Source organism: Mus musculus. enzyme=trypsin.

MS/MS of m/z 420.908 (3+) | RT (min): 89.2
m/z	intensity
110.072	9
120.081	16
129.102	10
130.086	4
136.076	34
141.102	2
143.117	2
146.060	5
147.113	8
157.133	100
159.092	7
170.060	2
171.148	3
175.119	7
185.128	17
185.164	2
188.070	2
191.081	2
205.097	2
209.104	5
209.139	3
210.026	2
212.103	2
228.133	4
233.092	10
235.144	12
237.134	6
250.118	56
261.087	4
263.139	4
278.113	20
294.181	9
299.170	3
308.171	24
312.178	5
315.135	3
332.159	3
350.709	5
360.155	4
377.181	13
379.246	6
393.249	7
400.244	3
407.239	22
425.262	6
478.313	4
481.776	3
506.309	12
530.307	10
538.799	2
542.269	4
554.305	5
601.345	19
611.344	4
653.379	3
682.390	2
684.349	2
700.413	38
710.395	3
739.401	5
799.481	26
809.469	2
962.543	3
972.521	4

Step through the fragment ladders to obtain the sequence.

The neutral mass calculated from the precursor m/z 420.908 and charge 3+ is 1259.702 Da.

y series | from C-terminus | start H2O + H+ (19.018):
y1 147.113: +128.095 = K
y2 294.181: +147.068 = F
y3 393.249: +99.068 = V
y4 530.307: +137.058 = H
y5 601.345: +71.038 = A
y6 700.413: +99.068 = V
y7 799.481: +99.068 = V
y8 962.543: +163.062 = Y
Mass difference, last y ion to MH+: 298.17 = residues left unassigned

b series from the N-terminal end, starting value H+ (1.007):
b2 185.128: +184.121 = a gap that could be A + L/I
b3 299.170: +114.042 = N

Putting the steps together: [gap 184.121]NYVVAHVFK. This is not a full sequence.

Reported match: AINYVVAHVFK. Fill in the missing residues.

184.121 = AI (calculated 184.121)
Its calculated mass is 1259.703 Da, and the precursor gives 1259.702.

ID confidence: high
Ions assigned:
- a2, 157.133
- int(NY-28), 250.118
- y6, 700.413
- Y immonium, 136.076
- y7, 799.481
- int(VAH), 308.171
- int(VVAH), 407.239
- int(NY), 278.113
- y5, 601.345
- b2, 185.128
- F immonium, 120.081
- int(NYV), 377.181
- int(YV-28), 235.144
- y4, 530.307
- y1-18, 129.102
- y2, 294.181
- H immonium, 110.072
- y1, 147.113
- y3, 393.249
- int(HV), 237.134
- y6^2+, 350.709
- int(AH), 209.104
- int(IN), 228.133
- int(YV), 263.139
- y1-17, 130.086
- int(HV-28), 209.139
- y7^2+, 400.244
- b3, 299.170
- y8, 962.543
- y8^2+, 481.776
- y9^2+, 538.799